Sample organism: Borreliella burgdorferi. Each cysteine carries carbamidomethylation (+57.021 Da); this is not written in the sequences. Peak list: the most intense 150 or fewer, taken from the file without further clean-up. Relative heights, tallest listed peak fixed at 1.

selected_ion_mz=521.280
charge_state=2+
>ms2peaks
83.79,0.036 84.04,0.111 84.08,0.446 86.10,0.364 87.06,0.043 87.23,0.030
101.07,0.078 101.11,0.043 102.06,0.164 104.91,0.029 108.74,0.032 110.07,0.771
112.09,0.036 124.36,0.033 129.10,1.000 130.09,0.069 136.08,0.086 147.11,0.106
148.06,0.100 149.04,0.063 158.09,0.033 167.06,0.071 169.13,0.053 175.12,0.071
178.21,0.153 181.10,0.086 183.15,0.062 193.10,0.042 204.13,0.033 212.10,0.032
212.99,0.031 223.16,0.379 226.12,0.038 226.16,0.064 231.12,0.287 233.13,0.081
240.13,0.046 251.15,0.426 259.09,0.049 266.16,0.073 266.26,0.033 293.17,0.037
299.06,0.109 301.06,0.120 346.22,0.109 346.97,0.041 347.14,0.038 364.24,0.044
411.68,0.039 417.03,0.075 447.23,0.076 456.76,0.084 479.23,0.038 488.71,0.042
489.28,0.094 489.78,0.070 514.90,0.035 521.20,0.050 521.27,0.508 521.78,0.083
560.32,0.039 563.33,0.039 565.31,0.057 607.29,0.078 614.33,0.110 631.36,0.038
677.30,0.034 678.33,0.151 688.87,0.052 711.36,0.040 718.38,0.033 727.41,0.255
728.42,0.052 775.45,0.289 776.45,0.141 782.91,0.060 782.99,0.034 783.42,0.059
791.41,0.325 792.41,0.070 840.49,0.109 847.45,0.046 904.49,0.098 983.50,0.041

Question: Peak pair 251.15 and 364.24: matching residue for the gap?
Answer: gap=113.09; residue=leucine or isoleucine (L/I); residue mass=113.08

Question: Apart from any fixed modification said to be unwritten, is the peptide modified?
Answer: Yes. Present: oxidation on M7.

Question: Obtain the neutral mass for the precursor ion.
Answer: 1040.545 Da; that is (m/z − 1.00728) times 2.

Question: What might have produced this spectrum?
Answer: HLIAGAM(+15.99)QGK
Confidence: 99%
Other candidates: none in contention

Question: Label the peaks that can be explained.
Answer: y1-H2O (129.10), imm(H) (110.07), parent^2 (521.27), imm(K-NH3) (84.08), b2 (251.15), a2 (223.16), imm(L/I) (86.10), y8 (791.41), y8-CH4SO (727.41), y7 (678.33), imm(Q-NH3) (84.04), y7-CH4SO (614.33), y9-CH4SO (840.49), b3-H2O (346.22), y1 (147.11), y9 (904.49), parent-CH4SO^2 (489.28), parent^2 iso1 (521.78), y6 (607.29), imm(Q) (101.07), parent-CH4SO^2 iso1 (489.78), y8 iso1 (792.41), y1-NH3 (130.09), y8-CH4SO iso1 (728.42), b3 (364.24), imm(K) (101.11), b6 (563.33), y4 (479.23), internal-AM(+15.99)Q (347.14), y2 (204.13)

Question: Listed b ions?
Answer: b2, b3 and b6.

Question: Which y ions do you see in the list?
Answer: y1, y2, y4, y6, y7, y8 and y9.

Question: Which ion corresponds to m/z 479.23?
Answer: That peak, m/z 479.23, is y4: the last 4 residues (MQGK), charge 1+.